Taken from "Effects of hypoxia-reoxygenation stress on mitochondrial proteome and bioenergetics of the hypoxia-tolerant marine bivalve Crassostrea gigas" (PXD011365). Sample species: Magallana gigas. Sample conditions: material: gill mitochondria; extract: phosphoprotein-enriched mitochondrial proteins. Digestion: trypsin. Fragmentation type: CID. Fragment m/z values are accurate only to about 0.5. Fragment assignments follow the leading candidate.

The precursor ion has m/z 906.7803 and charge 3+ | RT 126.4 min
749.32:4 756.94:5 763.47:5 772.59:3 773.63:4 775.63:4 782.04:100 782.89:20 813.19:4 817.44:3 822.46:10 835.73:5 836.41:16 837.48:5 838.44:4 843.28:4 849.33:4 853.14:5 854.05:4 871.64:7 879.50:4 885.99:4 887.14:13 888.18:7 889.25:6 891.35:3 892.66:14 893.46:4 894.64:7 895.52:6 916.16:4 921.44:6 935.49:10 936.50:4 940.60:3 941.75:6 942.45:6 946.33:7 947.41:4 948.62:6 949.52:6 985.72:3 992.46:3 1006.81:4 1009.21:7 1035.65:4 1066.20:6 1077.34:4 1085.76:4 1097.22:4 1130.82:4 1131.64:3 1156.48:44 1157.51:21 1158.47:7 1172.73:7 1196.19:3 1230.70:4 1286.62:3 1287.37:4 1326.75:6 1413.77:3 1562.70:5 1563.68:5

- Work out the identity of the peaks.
  749.32 → y6
782.04 → y13++
817.44 → b6
836.41 → y7
837.48 → y7 M+1
887.14 → y15++
892.66 → b14++
935.49 → y8
936.50 → y8 M+1
946.33 → b7
947.41 → b7 M+1
1156.48 → b9
1157.51 → b9 M+1
1413.77 → b11
1562.70 → y13
1563.68 → y13 M+1

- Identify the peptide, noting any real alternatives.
  FHLQYQEPIPC[+57.0215]EQLVSSLC[+71.0371]DLK
Conf.: fairly high, 85%
Close rivals: none in contention

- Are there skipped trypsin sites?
  Count: 0.

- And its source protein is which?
  Proteasome subunit alpha type (A0A8W8HWN1), residues 97 to 118; it is shared, with other genes numbering 2.

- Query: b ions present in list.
  b6, b7, b9, b11 and b14.

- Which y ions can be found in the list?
  y6, y7, y8, y13 and y15.